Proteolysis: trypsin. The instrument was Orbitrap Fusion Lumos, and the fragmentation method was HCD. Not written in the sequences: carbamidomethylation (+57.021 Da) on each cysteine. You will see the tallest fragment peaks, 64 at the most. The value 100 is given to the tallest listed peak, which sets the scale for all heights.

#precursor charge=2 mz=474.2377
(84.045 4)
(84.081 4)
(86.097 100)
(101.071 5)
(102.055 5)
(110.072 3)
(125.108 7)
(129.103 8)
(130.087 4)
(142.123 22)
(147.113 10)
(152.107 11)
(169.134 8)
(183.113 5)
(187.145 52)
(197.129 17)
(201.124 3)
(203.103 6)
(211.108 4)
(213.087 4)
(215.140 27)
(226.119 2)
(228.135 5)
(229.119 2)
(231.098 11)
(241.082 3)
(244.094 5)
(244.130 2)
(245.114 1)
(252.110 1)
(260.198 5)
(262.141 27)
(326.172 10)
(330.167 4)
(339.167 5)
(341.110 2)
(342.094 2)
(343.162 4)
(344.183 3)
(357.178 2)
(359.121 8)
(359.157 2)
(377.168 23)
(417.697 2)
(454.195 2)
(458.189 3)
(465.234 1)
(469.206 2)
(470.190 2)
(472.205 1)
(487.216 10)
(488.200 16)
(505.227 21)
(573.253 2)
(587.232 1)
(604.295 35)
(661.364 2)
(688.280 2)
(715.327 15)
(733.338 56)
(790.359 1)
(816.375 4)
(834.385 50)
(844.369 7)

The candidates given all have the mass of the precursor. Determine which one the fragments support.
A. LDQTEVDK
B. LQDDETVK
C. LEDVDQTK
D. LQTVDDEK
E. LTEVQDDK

E, namely LTEVQDDK. In terms of matched b and y ions, the counts are 6 for A, 5 for B, 3 for C, 3 for D and 10 for E.

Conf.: 99%
Labelled peaks:
m/z 86.097: Imm-L/I
m/z 733.338: y6+
m/z 187.145: a2+
m/z 834.385: y7+
m/z 604.295: y5+
m/z 262.141: y2+
m/z 215.140: b2+
m/z 377.168: y3+
m/z 505.227: y4+
m/z 197.129: b2-H2O+
m/z 488.200: y4-NH3+
m/z 715.327: y6-H2O+
m/z 231.098: int(TE)
m/z 326.172: b3-H2O+
m/z 487.216: y4-H2O+
m/z 147.113: y1+
m/z 129.103: y1-H2O+
m/z 359.121: int(QDD)
m/z 203.103: int(TE-CO)
m/z 244.094: int(QD)
m/z 228.135: int(VQ)
m/z 339.167: int(EVQ-H2O)
m/z 101.071: Imm-Q
m/z 102.055: Imm-E
m/z 343.162: int(VQD)
m/z 84.081: Imm-K-NH3
m/z 211.108: int(EV-H2O)
m/z 816.375: y7-H2O+
m/z 330.167: int(TEV)
m/z 84.045: Imm-E-H2O
m/z 213.087: int(TE-H2O)
m/z 130.087: y1-NH3+
m/z 201.124: int(EV-CO)
m/z 458.189: int(VQDD)
m/z 344.183: b3+
m/z 359.157: y3-H2O+
m/z 244.130: y2-H2O+
m/z 357.178: int(EVQ)
m/z 417.697: y7++
m/z 229.119: int(EV)
m/z 245.114: y2-NH3+
m/z 472.205: int(EVQD)
m/z 465.234: prec-H2O++